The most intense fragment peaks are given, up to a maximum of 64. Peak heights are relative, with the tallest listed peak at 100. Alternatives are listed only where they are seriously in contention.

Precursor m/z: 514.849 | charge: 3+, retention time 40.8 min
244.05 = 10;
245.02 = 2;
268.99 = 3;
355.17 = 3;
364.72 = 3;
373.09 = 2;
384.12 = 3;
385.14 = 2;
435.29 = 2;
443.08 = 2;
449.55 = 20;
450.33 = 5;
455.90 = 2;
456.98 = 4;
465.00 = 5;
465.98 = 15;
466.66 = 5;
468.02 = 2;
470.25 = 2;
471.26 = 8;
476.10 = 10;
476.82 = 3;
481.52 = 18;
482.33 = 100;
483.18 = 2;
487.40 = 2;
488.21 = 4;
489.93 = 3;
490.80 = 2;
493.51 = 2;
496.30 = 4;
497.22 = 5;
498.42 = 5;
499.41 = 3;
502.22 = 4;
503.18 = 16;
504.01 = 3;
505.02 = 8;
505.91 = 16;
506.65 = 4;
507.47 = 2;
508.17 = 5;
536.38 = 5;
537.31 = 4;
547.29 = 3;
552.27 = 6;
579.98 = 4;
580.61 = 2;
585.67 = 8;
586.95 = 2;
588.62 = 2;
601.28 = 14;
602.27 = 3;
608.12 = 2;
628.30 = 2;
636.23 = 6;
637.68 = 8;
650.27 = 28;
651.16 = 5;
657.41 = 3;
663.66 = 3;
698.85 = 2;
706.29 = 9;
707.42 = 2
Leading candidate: MHDSHLS[+79.9663]S[+79.9663]DEPK, probability 70%; else MHDS[+79.9663]HLS[+79.9663]SDEPK, probability 20%; else MHDS[+79.9663]HLSS[+79.9663]DEPK, probability 5%
Source protein: Excitatory amino acid transporter 2 (Slc1a2, P43006)
Location: 18-29
Observed mass: 1541.525 Da
Assigned peaks under the best match: 244.05 y2 | 384.12 b3 | 482.33 precursor-H3PO4^3 | 488.21 y4 | 585.67 b9^2 | 601.28 b10-H3PO4^2 | 637.68 y10^2 | 706.29 y11^2

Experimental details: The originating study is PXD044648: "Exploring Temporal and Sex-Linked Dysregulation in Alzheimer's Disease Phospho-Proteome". Sample: Mus musculus. Sample details: material: hippocampus; time: 9 months of age; extract: TiO2-enriched phosphopeptides. Digestion enzyme: trypsin. The spectra come from LTQ Orbitrap Elite, and fragmentation was by CID. Fragment m/z values are accurate only to about 0.5.